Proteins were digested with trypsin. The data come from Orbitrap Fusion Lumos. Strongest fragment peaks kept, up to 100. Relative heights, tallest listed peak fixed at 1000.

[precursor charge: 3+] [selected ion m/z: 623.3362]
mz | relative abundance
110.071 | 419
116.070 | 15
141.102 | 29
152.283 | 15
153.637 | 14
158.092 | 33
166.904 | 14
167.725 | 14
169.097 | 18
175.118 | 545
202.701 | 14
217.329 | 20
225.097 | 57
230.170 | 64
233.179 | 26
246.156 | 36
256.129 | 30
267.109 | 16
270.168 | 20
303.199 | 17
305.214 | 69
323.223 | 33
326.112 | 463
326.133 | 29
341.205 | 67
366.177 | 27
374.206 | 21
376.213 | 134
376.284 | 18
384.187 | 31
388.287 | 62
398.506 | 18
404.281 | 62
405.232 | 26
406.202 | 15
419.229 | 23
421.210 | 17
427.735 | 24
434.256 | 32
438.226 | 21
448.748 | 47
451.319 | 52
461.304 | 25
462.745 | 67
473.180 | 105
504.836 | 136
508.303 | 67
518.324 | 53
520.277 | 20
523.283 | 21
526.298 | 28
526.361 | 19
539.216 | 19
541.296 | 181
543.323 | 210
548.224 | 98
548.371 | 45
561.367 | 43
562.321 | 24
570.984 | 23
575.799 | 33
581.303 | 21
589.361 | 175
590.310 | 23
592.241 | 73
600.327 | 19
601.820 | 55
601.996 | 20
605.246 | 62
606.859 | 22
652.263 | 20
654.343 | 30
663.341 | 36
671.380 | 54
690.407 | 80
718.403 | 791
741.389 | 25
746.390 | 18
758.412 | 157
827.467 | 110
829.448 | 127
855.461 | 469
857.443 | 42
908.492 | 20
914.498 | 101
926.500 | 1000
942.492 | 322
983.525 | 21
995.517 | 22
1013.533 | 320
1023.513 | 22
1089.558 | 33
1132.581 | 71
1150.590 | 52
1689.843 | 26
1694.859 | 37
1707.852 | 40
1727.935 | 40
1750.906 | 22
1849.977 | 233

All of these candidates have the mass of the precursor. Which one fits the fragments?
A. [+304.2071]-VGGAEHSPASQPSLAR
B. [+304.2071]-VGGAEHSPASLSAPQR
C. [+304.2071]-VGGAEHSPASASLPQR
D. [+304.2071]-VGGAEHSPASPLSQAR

Candidate A, [+304.2071]-VGGAEHSPASQPSLAR. Ion matches (b and y): 19 for A, 16 for B, 16 for C and 17 for D.

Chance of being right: 99%
What each peak is:
- imm. H, 110.071
- internal PA-CO, 141.102
- y1-NH3, 158.092
- internal PA, 169.097
- y1, 175.118
- internal HS, 225.097
- y2, 246.156
- internal SPA, 256.129
- internal EH, 267.109
- intact tag, 305.214
- a1, 376.284
- internal PASQ, 384.187
- b1, 404.281
- b6-H2O++, 419.229
- b2, 461.304
- b7-H2O++, 462.745
- b3, 518.324
- b8++, 520.277
- y5-NH3, 526.298
- y5, 543.323
- a4, 561.367
- y11++, 575.799
- b4, 589.361
- b10-H2O++, 590.310
- b11++, 663.341
- y6, 671.380
- a5, 690.407
- b5, 718.403
- y7-NH3, 741.389
- y7, 758.412
- a6, 827.467
- y8, 829.448
- b6, 855.461
- y9-H2O, 908.492
- a7, 914.498
- y9, 926.500
- b7, 942.492
- y10-H2O, 995.517
- y10, 1013.533
- y11-H2O, 1132.581
- y11, 1150.590